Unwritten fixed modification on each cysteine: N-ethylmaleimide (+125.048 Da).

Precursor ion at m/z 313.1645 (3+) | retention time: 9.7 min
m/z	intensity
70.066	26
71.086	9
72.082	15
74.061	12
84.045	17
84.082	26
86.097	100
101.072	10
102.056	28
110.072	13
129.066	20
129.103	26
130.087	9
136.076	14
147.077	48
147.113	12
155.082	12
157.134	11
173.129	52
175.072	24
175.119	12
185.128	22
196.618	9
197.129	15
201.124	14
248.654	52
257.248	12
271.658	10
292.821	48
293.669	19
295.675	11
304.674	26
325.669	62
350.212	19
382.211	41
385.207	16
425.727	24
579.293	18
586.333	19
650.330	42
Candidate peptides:
  SSIAEM(+15.99)KR: confident
PTMs: oxidation on M6 | Monoisotopic mass: 936.4699 Da | Mass error: +1.9 ppm | Matched intensity: 51% | Bond coverage: 5 of 7 | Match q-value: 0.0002 | Protein match: Glorund, isoform D (glo, A0ACD4DAT6) | Residues: 223-230 | Species: Drosophila melanogaster | Observed mass: 936.472 Da
Peak labels:
* 84.045 = immonium E-H2O
* 84.082 = immonium K-NH3
* 86.097 = immonium L/I
* 102.056 = immonium E
* 147.077 = a2
* 175.072 = b2
* 175.119 = y1
* 293.669 = y5-CH4SO²⁺
* 325.669 = y5²⁺
* 350.212 = y6-CH4SO²⁺
* 382.211 = y6²⁺
* 425.727 = y7²⁺
* 579.293 = y4
* 586.333 = y5-CH4SO
* 650.330 = y5

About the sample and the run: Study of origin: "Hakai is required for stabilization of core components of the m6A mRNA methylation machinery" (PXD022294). The specimen is from Drosophila melanogaster. Conditions of this sample: strain: S2R+; material: cells; silac mix: Hakai knockdown (heavy) vs lacZ control knockdown (light), forward. Peptides were produced with trypsin as the protease. Fragmentation: HCD; instrument: Q Exactive Plus.